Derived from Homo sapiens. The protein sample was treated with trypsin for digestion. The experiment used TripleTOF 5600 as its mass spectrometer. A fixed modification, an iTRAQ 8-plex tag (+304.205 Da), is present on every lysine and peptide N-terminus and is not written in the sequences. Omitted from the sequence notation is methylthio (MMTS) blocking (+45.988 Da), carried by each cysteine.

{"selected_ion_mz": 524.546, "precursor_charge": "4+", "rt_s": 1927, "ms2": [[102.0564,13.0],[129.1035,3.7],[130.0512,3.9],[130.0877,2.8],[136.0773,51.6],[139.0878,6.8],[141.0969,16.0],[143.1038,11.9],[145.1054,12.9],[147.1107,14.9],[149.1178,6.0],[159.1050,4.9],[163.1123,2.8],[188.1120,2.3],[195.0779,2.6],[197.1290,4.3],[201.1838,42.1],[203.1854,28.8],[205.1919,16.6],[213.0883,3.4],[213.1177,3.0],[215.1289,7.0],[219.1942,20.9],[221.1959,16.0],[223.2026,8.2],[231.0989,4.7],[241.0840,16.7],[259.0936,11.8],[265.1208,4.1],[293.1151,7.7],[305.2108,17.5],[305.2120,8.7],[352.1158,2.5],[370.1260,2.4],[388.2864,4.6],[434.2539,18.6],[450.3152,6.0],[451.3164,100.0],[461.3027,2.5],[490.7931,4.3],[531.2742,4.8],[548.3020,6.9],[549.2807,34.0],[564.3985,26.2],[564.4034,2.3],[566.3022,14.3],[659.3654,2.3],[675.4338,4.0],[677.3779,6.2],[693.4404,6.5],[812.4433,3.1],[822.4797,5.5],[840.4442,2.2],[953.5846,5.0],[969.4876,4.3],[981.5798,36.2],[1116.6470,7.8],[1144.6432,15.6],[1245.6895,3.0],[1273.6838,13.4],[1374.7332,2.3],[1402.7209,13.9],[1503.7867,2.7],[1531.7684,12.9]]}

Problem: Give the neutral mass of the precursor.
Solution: Take the m/z, subtract 1.00728, multiply what remains by 4, and you get 2094.155 Da.

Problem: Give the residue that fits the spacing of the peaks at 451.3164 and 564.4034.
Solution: Observed difference: 113.0870. Matching residue: leucine or isoleucine (L/I). Residue mass: 113.0841.

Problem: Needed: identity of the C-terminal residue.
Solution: Lysine (K)

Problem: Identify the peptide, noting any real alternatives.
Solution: EDKYEEEIK
Certainty: 0.99

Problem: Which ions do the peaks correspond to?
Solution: 136.08 imm Y | 231.10 internal EE-CO | 259.09 internal EE | 305.21 tag ion | 434.25 b1 | 451.32 y1 | 531.27 b2-H2O | 549.28 b2 | 564.40 y2 | 675.43 y3-H2O | 693.44 y3 | 822.48 y4 | 953.58 a3 | 981.58 b3 | 1116.65 a4 | 1144.64 b4 | 1245.69 a5 | 1273.68 b5 | 1374.73 a6 | 1402.72 b6 | 1531.77 b7

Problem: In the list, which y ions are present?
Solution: y1, y2, y3 and y4.

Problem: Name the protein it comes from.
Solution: Tropomyosin beta chain (TPM2, P07951), residues 218 to 226 (shared; other genes: 2).

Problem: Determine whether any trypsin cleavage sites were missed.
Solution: Missed after K3; count 1.